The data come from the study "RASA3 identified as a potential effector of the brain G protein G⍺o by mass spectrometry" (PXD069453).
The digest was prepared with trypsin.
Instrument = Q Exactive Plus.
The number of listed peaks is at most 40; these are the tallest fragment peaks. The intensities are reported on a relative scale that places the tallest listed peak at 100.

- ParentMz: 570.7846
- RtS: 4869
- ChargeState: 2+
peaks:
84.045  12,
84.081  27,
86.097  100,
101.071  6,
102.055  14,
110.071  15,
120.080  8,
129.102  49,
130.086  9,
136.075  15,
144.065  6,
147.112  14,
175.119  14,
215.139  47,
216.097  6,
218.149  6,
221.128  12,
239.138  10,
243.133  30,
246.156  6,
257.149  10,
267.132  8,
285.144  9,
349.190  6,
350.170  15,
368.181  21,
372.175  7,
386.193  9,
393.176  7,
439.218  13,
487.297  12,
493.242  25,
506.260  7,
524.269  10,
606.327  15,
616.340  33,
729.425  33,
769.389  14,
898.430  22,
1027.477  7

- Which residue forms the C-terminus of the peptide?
  The residue is lysine (K).

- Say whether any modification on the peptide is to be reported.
  The answer is no.

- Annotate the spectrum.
  84.045 = immonium E-H2O, 84.081 = immonium K-NH3, 86.097 = immonium L/I, 102.055 = immonium E, 129.102 = y1-H2O, 130.086 = y1-NH3, 136.075 = immonium Y, 147.112 = y1, 215.139 = a2, 218.149 = y2, 243.133 = b2, 349.190 = y3, 372.175 = b3, 493.242 = y5, 606.327 = y6, 769.389 = y7, 898.430 = y8, 1027.477 = y9

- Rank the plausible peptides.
  LEEYLGSMAK (confident)

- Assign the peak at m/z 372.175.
  The peak at m/z 372.175 is the ion b3, which here means the first 3 residues (LEE), charge 1+.

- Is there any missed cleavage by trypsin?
  The peptide contains none.

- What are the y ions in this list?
  y1, y2, y3, y5, y6, y7, y8 and y9.

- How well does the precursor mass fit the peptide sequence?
  Using the theoretical m/z of 570.7839, one obtains an error of +1.2 ppm.